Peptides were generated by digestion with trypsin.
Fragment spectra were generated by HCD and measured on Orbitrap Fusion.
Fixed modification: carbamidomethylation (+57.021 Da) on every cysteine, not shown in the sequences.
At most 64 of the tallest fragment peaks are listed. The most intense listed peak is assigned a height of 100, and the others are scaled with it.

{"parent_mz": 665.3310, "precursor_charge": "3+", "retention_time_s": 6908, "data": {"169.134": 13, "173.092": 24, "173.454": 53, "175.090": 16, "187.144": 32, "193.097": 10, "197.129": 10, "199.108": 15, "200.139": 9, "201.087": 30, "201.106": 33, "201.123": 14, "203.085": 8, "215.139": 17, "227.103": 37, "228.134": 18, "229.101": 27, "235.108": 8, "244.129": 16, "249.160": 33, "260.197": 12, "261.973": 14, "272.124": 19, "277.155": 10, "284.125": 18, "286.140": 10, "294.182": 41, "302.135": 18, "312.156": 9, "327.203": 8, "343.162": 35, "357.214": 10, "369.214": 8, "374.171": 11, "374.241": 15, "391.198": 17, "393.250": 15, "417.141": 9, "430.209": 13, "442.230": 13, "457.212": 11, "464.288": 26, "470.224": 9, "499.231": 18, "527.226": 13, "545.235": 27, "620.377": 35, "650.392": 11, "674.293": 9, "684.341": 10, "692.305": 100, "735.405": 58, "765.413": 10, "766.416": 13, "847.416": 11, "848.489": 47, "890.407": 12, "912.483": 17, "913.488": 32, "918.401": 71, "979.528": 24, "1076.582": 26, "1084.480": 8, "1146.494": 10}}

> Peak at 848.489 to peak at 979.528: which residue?
The spacing comes out at 131.039. That corresponds to methionine (M), residue mass 131.040.

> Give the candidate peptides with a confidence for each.
KDWDFPEPMLN[+0.9840]GVAVFK
Chance of being right: 99%

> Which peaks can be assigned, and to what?
197.129	y3(2+)
201.106	internal-PM-CO
227.103	b2-NH3
228.134	internal-GVA
229.101	internal-PM
244.129	b2
272.124	internal-N[+0.9840]GV
277.155	y2-NH3
286.140	internal-LN[+0.9840]G
294.182	y2
327.203	internal-GVAV
343.162	internal-N[+0.9840]GVA
374.171	internal-FPE
393.250	y3
417.141	internal-DWD
430.209	b3
457.212	internal-PMLN[+0.9840]
464.288	y4
527.226	b4-H2O
545.235	b4
620.377	y6
674.293	b5-H2O
692.305	b5
735.405	y7
848.489	y8
890.407	a7
918.401	b7
979.528	y9
1076.582	y10
1146.494	b9

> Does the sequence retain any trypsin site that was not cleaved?
The count is 1, after K1.